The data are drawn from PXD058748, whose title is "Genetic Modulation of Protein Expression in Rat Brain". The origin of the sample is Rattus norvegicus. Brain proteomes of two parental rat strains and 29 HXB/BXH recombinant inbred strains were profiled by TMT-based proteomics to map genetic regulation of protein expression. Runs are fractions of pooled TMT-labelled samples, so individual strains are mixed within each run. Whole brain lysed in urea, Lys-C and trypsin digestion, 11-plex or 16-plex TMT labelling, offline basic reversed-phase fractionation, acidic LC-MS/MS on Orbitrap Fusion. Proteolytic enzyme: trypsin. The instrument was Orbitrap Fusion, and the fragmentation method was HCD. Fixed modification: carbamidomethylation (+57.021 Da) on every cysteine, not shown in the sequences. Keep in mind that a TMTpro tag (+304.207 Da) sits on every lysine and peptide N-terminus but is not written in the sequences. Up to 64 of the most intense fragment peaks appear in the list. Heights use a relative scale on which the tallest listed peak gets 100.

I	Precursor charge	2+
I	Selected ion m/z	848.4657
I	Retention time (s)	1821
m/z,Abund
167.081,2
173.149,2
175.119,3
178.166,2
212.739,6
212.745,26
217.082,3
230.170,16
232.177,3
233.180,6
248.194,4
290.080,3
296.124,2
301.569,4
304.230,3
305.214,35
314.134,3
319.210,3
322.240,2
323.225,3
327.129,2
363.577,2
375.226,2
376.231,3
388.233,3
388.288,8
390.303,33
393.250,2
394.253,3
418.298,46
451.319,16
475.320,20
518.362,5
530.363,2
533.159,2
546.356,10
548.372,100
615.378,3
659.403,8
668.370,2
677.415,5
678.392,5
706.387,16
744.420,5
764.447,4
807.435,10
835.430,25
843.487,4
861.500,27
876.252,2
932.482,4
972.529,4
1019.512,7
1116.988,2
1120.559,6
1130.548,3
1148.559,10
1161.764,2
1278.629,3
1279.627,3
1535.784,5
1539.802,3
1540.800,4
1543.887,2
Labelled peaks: 217.082 is internal-SE | 290.080 is internal-CE | 296.124 is internal-EPS-H2O | 305.214 is intact tag | 314.134 is internal-EPS | 390.303 is a1 | 418.298 is b1 | 451.319 is y1 | 475.320 is b2 | 518.362 is a3 | 530.363 is y2-H2O | 546.356 is b3 | 548.372 is y2 | 659.403 is y3-H2O | 677.415 is y3 | 678.392 is a4 | 706.387 is b4 | 764.447 is y4 | 807.435 is a5 | 835.430 is b5 | 843.487 is y5-H2O | 861.500 is y5 | 932.482 is b6 | 972.529 is y6-H2O | 1019.512 is b7 | 1120.559 is a8 | 1130.548 is b8-H2O | 1148.559 is b8 | 1278.629 is y9 | 1279.627 is y9 M+1
Proposed peptides:
* IGACEPSEPK, probability 99%
PTMs: only the fixed ones; Chemical formula: C61[13C]14H124N14[15N]4O23S; Mass error: +0.6 ppm; Share of listed intensity explained: 75%; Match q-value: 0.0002; Taxon: Rattus norvegicus; Measured neutral mass: 1694.917 Da